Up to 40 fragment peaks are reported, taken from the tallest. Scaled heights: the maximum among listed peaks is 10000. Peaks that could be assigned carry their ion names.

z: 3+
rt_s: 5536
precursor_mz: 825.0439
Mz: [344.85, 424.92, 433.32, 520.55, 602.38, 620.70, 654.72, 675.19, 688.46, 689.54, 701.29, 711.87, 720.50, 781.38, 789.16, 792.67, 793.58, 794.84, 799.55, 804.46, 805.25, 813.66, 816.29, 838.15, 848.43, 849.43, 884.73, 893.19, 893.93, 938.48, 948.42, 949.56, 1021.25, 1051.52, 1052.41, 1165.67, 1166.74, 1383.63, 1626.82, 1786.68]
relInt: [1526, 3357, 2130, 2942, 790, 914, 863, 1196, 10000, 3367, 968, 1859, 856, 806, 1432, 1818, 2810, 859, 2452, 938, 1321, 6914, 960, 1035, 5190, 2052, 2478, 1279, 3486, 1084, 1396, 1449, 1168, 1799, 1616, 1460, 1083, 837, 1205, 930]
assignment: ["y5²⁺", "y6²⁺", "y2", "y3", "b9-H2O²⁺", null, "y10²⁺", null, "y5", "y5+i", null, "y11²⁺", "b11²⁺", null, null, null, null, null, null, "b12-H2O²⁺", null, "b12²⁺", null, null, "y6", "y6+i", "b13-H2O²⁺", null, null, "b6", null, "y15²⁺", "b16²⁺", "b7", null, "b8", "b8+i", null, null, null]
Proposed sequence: (tmt)-DC(cam)ATC(cam)TLNGC(cam)GWC(cam)PASGK(tmt) (confidence 0.99)
Mods: a TMT 6/10/11-plex tag on the N-terminus, carbamidomethylation on C2, carbamidomethylation on C5, carbamidomethylation on C10, carbamidomethylation on C13 and a TMT 6/10/11-plex tag on K18
Molecular formula: C95[13C]8H163N27[15N]2O33S4
Monoisotopic mass: 2472.1060 Da
Intensity explained: 66%
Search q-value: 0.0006
Protein match: PSI domain-containing protein (PAPYR_1971, A0ABQ8USA2)
Protein's organism: Paratrimastix pyriformis
Precursor neutral mass: 2472.110 Da
Stretches of unproven order: D1-A3, T4-T6, G9-G11, P14-A15, G17-K18

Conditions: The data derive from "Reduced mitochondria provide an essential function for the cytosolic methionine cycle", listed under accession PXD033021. This one is from Paratrimastix pyriformis. Conditions of this sample: material: cells; tmt channels: differential centrifugation subcellular fractions (LOPIT). Cleavage enzyme: trypsin. The instrument in this experiment was Orbitrap Fusion; ions were fragmented by CID. Fragment tolerance: 0.5 m/z.